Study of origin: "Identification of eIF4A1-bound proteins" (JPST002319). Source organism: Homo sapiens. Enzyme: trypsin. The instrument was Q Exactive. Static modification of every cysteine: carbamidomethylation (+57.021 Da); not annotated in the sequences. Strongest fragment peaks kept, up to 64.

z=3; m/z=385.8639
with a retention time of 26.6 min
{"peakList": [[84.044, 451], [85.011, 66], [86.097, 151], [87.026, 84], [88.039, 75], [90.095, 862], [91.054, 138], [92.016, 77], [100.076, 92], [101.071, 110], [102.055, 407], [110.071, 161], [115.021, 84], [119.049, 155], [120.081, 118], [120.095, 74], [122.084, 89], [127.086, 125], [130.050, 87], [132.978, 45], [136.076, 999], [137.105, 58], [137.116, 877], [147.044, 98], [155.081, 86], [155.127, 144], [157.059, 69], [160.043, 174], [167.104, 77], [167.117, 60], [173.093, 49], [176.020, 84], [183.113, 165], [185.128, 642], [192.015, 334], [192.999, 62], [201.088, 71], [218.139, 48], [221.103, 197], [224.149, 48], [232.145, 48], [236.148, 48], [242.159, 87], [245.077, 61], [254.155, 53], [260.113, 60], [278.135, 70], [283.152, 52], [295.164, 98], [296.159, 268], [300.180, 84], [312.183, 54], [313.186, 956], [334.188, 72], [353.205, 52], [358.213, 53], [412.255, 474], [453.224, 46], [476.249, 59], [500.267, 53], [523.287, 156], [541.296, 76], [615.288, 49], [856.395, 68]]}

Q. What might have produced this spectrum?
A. YK[Label:13C(6)15N(2)]AEDEVQR[Label:13C(6)15N(4)]
Probability: 0.99

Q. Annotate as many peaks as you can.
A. 185.13 [y1 +R[Label:13C(6)15N(4)]] | 313.19 [y2 +Q] | 412.26 [y3 +V] | 541.30 [y4 +E] | 300.18 [b2 +YK[Label:13C(6)15N(2)]] | 615.29 [b5 +AED] | 167.12 [y1-H2O] | 296.16 [y2-NH3] | 523.29 [y4-H2O] | 283.15 [b2-NH3] | 353.21 [b3-H2O] | 84.04 [immonium E-H2O] | 88.04 [immonium D] | 101.07 [immonium Q] | 102.06 [immonium E] | 136.08 [immonium Y]